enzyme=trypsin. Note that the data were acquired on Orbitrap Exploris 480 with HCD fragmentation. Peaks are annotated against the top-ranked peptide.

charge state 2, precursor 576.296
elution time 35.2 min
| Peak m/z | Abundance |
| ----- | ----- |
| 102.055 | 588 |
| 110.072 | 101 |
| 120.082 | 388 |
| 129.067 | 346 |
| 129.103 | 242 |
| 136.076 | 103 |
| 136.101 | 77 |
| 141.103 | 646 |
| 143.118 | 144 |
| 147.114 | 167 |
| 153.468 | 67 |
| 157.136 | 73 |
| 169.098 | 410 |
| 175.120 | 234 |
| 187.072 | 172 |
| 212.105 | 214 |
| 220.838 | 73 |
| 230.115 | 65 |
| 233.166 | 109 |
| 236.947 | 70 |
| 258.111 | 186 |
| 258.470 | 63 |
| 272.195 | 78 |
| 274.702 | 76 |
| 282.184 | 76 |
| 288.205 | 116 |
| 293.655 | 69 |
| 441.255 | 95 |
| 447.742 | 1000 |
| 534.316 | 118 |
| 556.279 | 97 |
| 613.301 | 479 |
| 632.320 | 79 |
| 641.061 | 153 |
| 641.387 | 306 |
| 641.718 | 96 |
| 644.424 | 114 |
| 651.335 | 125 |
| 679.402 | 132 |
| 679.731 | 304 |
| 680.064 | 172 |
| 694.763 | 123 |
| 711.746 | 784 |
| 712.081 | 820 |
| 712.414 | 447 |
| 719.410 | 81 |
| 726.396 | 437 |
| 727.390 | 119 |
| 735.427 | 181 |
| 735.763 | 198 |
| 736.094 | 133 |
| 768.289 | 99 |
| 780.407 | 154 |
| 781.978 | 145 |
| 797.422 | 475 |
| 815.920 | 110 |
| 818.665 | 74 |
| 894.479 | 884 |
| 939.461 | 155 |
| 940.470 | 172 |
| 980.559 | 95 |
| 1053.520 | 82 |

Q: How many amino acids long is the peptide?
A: Number of residues: 11.

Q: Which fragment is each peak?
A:
  147.114 y(1)
  441.255 y(3)
  556.279 y(4)
  613.301 y(5)
  726.396 y(6)
  797.422 y(7)
  894.479 y(8)
  447.742 y(8)++
  129.067 b(2)
  258.111 b(3)
  129.103 y(1)-H2O
  780.407 y(7)-NH3
  230.115 a(3)
  282.184 internal-PAL
  102.055 E immonium
  120.082 F immonium

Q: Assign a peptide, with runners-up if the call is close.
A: AGEPALGDFFK [confident, 99%]

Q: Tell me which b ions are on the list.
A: b2 and b3.